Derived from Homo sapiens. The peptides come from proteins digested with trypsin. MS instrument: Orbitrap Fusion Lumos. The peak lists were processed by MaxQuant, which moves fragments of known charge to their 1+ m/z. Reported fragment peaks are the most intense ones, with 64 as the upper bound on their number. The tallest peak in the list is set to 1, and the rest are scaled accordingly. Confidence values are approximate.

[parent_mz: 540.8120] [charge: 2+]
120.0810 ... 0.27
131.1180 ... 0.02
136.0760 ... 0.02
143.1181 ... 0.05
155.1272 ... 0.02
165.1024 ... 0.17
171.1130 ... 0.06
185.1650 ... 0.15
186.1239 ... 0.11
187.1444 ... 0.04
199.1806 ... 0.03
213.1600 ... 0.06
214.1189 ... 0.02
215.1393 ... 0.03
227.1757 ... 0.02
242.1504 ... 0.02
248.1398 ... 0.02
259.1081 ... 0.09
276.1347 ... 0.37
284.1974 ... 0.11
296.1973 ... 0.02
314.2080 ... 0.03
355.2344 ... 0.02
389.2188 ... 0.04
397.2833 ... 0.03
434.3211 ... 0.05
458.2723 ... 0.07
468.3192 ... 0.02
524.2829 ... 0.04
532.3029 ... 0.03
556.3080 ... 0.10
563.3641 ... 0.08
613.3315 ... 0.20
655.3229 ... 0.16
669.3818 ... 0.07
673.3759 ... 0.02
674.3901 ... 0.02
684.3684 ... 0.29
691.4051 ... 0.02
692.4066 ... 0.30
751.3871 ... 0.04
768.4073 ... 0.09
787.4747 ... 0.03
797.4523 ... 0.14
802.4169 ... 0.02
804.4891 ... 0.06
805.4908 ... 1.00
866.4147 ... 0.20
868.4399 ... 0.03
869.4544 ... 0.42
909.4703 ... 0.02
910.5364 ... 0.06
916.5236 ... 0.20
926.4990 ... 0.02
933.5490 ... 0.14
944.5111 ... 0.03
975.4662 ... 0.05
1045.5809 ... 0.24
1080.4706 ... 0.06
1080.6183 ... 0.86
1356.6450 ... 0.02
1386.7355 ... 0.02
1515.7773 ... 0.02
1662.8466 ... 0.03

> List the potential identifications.
1. FQLEELR[Label:13C(6)15N(4)]K[Label:13C(6)15N(2)], probability 99%

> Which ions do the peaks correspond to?
imm. F (120.0810); y1 (155.1272); a2 (248.1398); b2-17 (259.1081); b2 (276.1347); b3 (389.2188); y3 (434.3211); y7-18^2 (458.2723); p-17^2 (532.3029); y4 (563.3641); y5-18 (674.3901); y5 (692.4066); y6-18 (787.4747); y6 (805.4908); b7-17 (909.4703); y7-17 (916.5236); b7 (926.4990); y7 (933.5490); p (1080.6183)

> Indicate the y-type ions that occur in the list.
y1, y3, y4, y5, y6 and y7.

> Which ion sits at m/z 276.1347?
The ion b2 accounts for m/z 276.1347: the first 2 residues (FQ), charge 1+.

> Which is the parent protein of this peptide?
Ataxin-2-like protein (ATXN2L, Q8WWM7), residues 540 to 547.